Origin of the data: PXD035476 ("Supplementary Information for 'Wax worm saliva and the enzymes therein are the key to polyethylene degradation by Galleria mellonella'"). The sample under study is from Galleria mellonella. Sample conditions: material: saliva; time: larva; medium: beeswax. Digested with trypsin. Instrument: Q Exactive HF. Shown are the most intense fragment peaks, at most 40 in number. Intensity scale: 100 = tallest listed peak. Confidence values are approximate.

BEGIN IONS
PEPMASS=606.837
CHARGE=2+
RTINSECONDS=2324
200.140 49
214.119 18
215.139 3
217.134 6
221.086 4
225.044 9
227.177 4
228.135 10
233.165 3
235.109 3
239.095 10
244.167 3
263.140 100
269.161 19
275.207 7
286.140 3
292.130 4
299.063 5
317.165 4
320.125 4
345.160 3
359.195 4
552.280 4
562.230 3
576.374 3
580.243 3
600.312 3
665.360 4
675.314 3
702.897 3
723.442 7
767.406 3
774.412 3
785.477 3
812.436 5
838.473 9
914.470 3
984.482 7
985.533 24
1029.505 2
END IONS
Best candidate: [Carbamidomethyl]-GLFDFSTIKK
Conf.: leaning, 70%
Other contenders: none of these, doubtful, 30%
Fragment assignments: y2 +KK (275.207), y5 +STI (576.374), y6 +F (723.442), y7 +D (838.473), y8 +F (985.533), b2 +[Carbamidomethyl]-GL (228.135), a2 (200.140)